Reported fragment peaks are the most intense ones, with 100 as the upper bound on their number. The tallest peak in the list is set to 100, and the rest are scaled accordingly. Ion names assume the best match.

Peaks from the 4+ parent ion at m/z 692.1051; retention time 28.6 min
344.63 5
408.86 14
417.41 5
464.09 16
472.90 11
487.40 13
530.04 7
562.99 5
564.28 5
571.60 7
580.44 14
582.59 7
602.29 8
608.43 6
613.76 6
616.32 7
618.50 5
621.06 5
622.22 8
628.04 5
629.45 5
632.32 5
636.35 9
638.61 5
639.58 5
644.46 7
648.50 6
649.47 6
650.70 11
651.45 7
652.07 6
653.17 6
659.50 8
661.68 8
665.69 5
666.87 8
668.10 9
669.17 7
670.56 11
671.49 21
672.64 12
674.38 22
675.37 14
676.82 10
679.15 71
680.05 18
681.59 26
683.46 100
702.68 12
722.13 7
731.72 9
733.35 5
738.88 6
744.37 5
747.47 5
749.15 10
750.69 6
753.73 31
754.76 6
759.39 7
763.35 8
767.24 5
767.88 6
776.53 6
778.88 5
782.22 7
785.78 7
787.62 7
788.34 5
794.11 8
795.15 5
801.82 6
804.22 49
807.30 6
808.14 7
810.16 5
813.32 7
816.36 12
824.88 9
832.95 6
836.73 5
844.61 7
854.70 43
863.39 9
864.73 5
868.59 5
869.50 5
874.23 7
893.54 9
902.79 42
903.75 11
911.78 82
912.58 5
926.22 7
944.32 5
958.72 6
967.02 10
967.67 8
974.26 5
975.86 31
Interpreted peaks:
mz,ion
671.49,y6
753.73,y13^2+
804.22,y14^2+
854.70,y15^2+
911.78,y16^2+
975.86,y17^2+
731.72,y19^3+
487.40,b5
816.36,b8
408.86,b8^2+
472.90,b9^2+
580.44,b11^2+
681.59,b13^2+
Putative IDs:
* KAEGTSNQQNTTTELTNYLPELGKK | 99%
Formula: C117H193N33O44 | Calculated mass: 2764.3879 Da | Share of listed intensity explained: 30% | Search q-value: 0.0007 | Protein match: Protein P97-copy 1 (MHP7448_0198, Q4A8G7) | Location: 999-1023 | Measured neutral mass: 2764.391 Da

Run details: Species listed for the study: Mesomycoplasma hyopneumoniae J and Mesomycoplasma hyopneumoniae 7448. Experimental condition: strain: 7448; treatment: control (no stress). Digestion was done with trypsin. Acquired on LTQ Orbitrap Elite with CID. Fragment masses are of low resolution, good to about 0.5 m/z.